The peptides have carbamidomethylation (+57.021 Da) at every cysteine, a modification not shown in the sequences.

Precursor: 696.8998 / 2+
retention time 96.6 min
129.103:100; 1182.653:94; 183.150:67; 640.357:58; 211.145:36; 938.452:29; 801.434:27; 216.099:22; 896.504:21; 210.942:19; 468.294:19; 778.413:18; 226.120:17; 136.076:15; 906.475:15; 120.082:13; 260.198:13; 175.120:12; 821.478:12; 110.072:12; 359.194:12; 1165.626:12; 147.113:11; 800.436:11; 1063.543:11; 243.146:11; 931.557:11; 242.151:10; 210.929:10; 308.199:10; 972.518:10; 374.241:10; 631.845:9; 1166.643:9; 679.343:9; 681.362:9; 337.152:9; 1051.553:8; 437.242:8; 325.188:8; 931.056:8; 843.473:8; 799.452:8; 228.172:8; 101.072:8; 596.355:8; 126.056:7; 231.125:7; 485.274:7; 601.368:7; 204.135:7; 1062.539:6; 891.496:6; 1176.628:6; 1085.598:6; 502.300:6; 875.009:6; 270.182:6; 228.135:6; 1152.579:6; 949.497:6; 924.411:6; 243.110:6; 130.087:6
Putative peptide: LPPLENQVQNKL
Chance of being right: 99%
Modified residues: none
Precursor mass error: +5.6 ppm
Cleavages seen: 9 of 11
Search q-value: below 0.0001
Protein match: palmitoyl-protein hydrolase (Dmel\CG6567, Q9VGV9)
Taxon: Drosophila melanogaster
Order not fixed by the main ion series: N6-Q7, K11-L12
Identified fragments:
1182.653	y10
183.150	a2
640.357	y11++
211.145	b2
260.198	y2
1165.626	y10-NH3
308.199	b3
972.518	y8
374.241	y3
631.845	y11-NH3++
679.343	int PPLENQ
681.362	int PLENQV
437.242	int PPLE
843.473	y7
101.072	Imm-Q
485.274	y4-NH3
601.368	y5
891.496	b8
1085.598	y9
502.300	y4

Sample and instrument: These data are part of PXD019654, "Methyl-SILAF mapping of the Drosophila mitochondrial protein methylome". In terms of species, the sample is from Drosophila melanogaster. The protease here was trypsin. Fragmented by HCD.